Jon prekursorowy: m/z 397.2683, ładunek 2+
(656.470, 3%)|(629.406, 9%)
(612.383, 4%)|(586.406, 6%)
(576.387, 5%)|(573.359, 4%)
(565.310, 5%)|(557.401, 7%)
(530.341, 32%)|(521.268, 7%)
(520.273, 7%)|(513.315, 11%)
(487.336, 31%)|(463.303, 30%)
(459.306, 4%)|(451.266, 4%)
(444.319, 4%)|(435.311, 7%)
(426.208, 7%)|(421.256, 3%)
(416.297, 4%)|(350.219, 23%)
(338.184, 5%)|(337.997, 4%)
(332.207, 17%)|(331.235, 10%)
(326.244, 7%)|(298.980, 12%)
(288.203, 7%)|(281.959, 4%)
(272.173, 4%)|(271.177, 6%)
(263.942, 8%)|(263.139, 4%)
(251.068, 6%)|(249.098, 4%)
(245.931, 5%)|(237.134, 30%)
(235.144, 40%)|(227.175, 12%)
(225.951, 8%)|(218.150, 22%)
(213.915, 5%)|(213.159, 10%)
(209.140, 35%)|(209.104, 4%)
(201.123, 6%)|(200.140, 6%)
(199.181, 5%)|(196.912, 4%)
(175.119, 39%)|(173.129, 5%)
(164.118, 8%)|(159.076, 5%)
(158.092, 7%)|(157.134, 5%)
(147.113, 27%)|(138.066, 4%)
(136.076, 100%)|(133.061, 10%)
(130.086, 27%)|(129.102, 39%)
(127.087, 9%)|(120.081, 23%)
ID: HVLIIAK, 99%
Mods: none
Molecular formula: C38H68N10O8
Monoisotopic mass: 792.5222 Da
Precursor mass error: -0.1 ppm
Backbone bonds with an ion: 6 of 6
Precursor neutral mass: 792.522 Da
Residues whose order the peaks leave open: none
Annotation: y1-H2O (129.102), y1-NH3 (130.086), y1 (147.113), y2-H2O (200.140), y2-NH3 (201.123), a2 (209.140), y2 (218.150), b2 (237.134), int(VLI) (326.244), y3 (331.235), b3-H2O (332.207), b3 (350.219), a4 (435.311), y4 (444.319), b4 (463.303), y5 (557.401), b5 (576.387), y6 (656.470)

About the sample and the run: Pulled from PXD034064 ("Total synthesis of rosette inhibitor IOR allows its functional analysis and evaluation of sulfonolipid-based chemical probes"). Photoaffinity probe (7.5 µM) labelling with UV crosslinking, then click chemistry to biotin-TAMRA. Streptavidin enrichment with on-bead trypsin/Lys-C digestion, or in-gel digestion. Nano-LC on a 50 cm C18 column, DDA on Q Exactive Plus/HF. Peptides were generated by digestion with trypsin.